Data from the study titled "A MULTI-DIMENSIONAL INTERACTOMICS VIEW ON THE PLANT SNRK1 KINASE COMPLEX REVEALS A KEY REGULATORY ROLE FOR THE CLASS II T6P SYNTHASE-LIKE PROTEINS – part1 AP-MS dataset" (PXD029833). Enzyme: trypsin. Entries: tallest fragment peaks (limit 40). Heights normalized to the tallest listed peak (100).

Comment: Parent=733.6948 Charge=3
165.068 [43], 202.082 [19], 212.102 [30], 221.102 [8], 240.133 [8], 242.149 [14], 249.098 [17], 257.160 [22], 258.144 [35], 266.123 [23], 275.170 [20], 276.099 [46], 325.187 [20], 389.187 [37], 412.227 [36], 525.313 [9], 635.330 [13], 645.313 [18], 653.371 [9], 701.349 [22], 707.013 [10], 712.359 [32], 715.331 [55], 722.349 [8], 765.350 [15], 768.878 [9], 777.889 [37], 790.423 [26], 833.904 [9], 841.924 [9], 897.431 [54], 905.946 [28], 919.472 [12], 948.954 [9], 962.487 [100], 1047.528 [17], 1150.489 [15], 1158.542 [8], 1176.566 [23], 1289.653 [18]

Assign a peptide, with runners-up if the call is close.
{"M(ox)QLQQHQLEQEHQLHQK": "firm"}

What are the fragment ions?
b2-CH4SO 212.102, internal QL 242.149, y2-H2O 257.160, y2-NH3 258.144, internal QH 266.123, y2 275.170, b2 276.099, b3-CH4SO 325.187, b3 389.187, y3 412.227, y4 525.313, y5 653.371, precursor-CH4SO+++ 712.359, y12-H2O++ 768.878, y12++ 777.889, y6 790.423, y13++ 841.924, y14-NH3++ 897.431, y14++ 905.946, y7 919.472, y15++ 962.487, y8 1047.528, y9 1176.566, y10 1289.653

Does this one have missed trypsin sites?
Zero.

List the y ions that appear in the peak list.
y2, y3, y4, y5, y6, y7, y8, y9, y10, y12, y13, y14 and y15.